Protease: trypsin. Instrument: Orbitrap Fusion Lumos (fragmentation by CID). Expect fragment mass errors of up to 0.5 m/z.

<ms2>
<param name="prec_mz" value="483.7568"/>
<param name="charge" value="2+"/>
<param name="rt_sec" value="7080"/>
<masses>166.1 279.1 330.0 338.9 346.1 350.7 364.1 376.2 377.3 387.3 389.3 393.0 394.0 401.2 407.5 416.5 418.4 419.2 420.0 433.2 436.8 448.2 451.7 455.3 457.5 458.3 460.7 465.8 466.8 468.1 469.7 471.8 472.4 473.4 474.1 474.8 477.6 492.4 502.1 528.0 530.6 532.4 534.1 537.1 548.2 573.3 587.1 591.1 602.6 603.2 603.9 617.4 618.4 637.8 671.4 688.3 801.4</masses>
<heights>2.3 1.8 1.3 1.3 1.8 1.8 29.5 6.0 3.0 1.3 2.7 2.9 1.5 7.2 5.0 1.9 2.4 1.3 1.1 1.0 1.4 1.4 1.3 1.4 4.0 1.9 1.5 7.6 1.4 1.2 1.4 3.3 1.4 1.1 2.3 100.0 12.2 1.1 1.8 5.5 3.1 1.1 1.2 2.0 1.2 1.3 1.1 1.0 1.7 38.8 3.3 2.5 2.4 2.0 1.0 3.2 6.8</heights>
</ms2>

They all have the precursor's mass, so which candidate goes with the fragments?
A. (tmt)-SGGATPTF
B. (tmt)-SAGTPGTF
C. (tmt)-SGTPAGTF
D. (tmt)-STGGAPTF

D.

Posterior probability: 0.95
Peak annotations: y(1) at 166.1; y(3) at 364.1; y(5)-H2O at 474.1; precursor-H2O++ at 474.8; b(5) at 603.2; b(7) at 801.4